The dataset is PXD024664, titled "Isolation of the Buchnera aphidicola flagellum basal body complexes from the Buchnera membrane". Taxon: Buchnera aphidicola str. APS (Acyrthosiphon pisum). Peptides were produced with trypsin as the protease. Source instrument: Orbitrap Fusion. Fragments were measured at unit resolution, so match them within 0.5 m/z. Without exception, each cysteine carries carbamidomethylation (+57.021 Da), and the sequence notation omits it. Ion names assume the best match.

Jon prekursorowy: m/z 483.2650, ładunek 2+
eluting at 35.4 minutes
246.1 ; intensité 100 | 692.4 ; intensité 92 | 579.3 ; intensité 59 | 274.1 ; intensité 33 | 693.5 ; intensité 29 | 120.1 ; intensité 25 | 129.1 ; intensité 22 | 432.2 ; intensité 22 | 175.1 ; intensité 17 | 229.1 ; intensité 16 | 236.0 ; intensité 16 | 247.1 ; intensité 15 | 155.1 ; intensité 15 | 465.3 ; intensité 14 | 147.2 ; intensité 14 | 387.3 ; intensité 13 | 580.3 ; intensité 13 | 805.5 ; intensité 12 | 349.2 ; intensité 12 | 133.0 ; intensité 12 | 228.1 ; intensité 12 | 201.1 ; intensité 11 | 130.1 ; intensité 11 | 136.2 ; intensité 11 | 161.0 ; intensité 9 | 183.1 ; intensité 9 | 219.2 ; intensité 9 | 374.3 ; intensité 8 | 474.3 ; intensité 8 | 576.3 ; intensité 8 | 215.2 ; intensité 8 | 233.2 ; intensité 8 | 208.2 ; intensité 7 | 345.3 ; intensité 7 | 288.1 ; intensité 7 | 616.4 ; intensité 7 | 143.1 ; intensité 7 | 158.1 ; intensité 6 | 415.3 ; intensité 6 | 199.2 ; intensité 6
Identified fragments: {"y1 +R": 175.1, "y2 +I": 288.1, "y3 +G": 345.3, "y4 +S": 432.2, "y5 +F": 579.3, "y6 +L": 692.4, "y7 +L": 805.5, "b2 +CL": 274.1, "b3 +L": 387.3, "y1-NH3": 158.1, "y4-NH3": 415.3, "a1": 133.0, "a2": 246.1, "parent-H2O++": 474.3, "F immonium": 120.1, "y5 isotope": 580.3, "y6 isotope": 693.5}
Putative peptide: CLLFSGIR (99%)
PTMs: only the fixed ones | Molecular formula: C43H72N12O11S | Precursor error: -1.0 ppm | From protein: High frequency lysogenization protein HflD homolog (hflD, P57350) | Observed mass: 964.515 Da | Residues whose order the peaks leave open: none